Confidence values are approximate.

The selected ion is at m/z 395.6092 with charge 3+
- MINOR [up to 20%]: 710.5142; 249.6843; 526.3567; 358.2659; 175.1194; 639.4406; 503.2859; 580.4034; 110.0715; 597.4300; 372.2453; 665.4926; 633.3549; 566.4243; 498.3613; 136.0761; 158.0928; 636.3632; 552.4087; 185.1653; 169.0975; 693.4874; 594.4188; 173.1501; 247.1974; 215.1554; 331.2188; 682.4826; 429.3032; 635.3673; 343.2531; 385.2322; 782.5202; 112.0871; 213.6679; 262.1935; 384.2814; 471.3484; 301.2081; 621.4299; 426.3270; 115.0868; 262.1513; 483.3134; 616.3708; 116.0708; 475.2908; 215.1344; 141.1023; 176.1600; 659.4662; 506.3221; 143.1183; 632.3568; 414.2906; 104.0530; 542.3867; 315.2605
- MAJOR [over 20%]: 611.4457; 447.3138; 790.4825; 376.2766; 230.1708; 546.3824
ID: K[TMT6plex]PALVAK[TMT6plex] - 55%; [TMT6plex]-KPALVAK[TMT6plex] - 10%
Observed mass: 1183.806 Da
Fragment matches (first sequence): 611.4457 = a4+, 447.3138 = y2+, 376.2766 = y1+, 230.1708 = tag ion, 546.3824 = y3+, 526.3567 = b3+, 358.2659 = y1-H2O+, 639.4406 = b4+, 498.3613 = a3+, 429.3032 = y2-H2O+, 621.4299 = b4-H2O+, 659.4662 = y4+

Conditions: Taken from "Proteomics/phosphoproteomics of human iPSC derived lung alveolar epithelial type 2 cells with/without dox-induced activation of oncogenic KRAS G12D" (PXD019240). Taxonomy: Homo sapiens. Sample conditions: strain: iPSC line with NKX2-1 GFP and SFTPC tdTomato reporters; material: iPSC-derived alveolar epithelial type 2 cells; genotype: doxycycline-inducible KRAS G12D in AAVS1; extract: whole proteome; tmt mix: doxycycline vs vehicle. Enzyme used for proteolysis: trypsin. Acquisition was done on Q Exactive HF-X. Charge deconvolution was applied to those fragments whose charge was readable.